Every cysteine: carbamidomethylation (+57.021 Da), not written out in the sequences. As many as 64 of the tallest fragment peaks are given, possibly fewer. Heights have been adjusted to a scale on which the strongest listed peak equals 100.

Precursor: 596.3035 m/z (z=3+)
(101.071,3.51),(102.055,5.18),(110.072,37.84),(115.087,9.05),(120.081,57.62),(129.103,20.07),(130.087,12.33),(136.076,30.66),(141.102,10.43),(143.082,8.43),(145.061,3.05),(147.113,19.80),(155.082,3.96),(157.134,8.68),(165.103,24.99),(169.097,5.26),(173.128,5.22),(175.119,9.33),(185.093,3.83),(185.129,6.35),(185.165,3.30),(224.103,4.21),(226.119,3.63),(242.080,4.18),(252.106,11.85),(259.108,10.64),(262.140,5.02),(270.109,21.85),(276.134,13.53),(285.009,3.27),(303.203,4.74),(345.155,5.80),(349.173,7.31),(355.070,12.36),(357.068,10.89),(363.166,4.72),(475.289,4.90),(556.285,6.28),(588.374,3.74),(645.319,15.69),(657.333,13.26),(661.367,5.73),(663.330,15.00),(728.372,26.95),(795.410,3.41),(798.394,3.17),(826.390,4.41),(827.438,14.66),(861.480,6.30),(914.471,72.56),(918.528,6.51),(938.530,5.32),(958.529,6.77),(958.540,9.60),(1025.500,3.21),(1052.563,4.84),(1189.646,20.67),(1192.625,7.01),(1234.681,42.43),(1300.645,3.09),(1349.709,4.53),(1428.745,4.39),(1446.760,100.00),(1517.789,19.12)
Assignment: DGPAPDGRPIFTTLSDK (high, 99%)
Calculated mass: 1785.8897 Da
Mass error: -0.6 ppm
Explained intensity: 41%
Bond coverage: 8 of 16
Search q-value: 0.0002
Protein match: EF-hand domain-containing family member C2 (Tb05.26K5.190, Q57ZX1)
Position in protein: 90-106
Precursor neutral mass: 1785.889 Da
Fragment annotation: 147.113 is y1, 262.140 is y2, 349.173 is y3, 1234.681 is y11, 1349.709 is y12, 1446.760 is y13, 1517.789 is y14, 270.109 is b3, 663.330 is b13++, 129.103 is y1-H2O, 130.087 is y1-NH3, 1428.745 is y13-H2O, 827.438 is y16-H2O++, 145.061 is a2, 226.119 is GPA internal, 120.081 is Imm-F

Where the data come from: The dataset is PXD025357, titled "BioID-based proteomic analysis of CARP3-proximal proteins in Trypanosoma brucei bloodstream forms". The sample was taken from Trypanosoma brucei. Recorded for this sample: material: cells; time: bloodstream form. Proteolytic enzyme: trypsin. Source instrument: Q Exactive. Charge deconvolution was applied to those fragments whose charge was readable.